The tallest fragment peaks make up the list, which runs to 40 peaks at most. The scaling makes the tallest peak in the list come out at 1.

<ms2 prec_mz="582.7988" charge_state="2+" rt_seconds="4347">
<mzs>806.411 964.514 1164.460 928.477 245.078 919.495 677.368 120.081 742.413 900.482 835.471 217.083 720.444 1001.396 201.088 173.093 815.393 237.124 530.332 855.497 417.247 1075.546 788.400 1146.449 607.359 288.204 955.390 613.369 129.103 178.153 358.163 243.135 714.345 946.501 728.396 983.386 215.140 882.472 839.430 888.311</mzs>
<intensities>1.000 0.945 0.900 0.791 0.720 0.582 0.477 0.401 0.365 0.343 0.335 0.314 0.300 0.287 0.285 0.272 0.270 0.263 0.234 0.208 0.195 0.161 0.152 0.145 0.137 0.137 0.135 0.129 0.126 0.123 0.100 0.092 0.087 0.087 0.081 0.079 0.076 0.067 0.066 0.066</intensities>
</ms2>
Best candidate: AEEDLRTLFA
Confidence in the match: very strong, 99%
Other possibilities: none
Modifications: none
Molecular formula: C51H81N13O18
Monoisotopic mass: 1163.5823 Da
Protein match: Polypyrimidine tract-binding protein 2 (PTBP2, Q9UKA9)
Position in protein: 467-476
Protein's organism: Homo sapiens
Neutral mass: 1163.583 Da
Assignments: {"y8+": 964.514, "b8+": 928.477, "imm(F)": 120.081, "a8+": 900.482, "y7+": 835.471, "y6+": 720.444, "b2+": 201.088, "a2+": 173.093, "b7+": 815.393, "y2+": 237.124, "b9+": 1075.546, "y5+": 607.359, "int EDL": 358.163, "b6+": 714.345, "y8-H2O+": 946.501}

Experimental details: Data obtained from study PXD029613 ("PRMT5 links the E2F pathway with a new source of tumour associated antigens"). The sample is from Homo sapiens. Conditions of this sample: strain: HCT116; material: colon cancer cells. Note that the peptides were measured with no protease digestion. MS/MS acquired on Orbitrap Fusion Lumos.